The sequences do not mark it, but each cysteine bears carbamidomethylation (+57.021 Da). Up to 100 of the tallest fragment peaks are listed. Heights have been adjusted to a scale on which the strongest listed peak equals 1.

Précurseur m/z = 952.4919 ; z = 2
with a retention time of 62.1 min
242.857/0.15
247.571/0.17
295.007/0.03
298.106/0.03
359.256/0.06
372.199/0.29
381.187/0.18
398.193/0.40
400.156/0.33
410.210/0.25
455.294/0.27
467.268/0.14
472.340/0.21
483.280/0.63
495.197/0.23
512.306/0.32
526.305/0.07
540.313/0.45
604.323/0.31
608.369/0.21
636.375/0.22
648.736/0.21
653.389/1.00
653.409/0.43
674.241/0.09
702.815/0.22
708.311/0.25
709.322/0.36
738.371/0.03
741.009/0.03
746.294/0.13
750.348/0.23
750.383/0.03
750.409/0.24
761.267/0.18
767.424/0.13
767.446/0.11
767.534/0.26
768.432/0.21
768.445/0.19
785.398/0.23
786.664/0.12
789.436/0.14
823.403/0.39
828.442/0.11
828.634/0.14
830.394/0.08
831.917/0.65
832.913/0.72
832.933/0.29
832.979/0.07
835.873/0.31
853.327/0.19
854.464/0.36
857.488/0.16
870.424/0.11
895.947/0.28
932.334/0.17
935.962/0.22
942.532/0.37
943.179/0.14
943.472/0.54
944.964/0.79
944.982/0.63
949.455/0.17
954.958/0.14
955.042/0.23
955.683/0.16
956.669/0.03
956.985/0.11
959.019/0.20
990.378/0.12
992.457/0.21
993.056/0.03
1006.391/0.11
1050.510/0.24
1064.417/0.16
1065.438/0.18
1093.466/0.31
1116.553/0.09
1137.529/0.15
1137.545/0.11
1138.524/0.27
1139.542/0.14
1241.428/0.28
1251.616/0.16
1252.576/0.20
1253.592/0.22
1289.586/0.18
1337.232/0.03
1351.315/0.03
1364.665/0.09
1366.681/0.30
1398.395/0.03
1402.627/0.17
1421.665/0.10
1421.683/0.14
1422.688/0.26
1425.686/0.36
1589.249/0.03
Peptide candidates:
#1 LQQLGLNSTCDDSILVK, 90%
Elemental formula: C80H138N22O29S | Calculated monoisotopic mass: 1902.9721 Da | Mass error: -1.5 ppm | Bond coverage: 11 of 16 | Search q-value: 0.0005 | Order taken from the database: Q3-L4, D11-S13, L15-K17
Interpreted peaks: 359.256 y(3), 455.294 a(4), 472.340 y(4), 483.280 b(4), 540.313 b(5), 636.375 b(6)-NH3, 653.389 b(6), 750.409 b(7)-NH3, 767.446 b(7), 789.436 y(7), 823.403 y(15)-NH3^2, 831.917 y(15)^2, 854.464 b(8), 895.947 y(16)^2, 943.472 precursor-H2O^2, 949.455 y(8), 1050.510 y(9), 1137.545 y(10), 1364.665 y(12), 1421.683 y(13)

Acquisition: Recorded for this sample: organism: Macaca fascicularis; material: sperm. The proteins had been digested by trypsin. Data were collected on timsTOF Pro.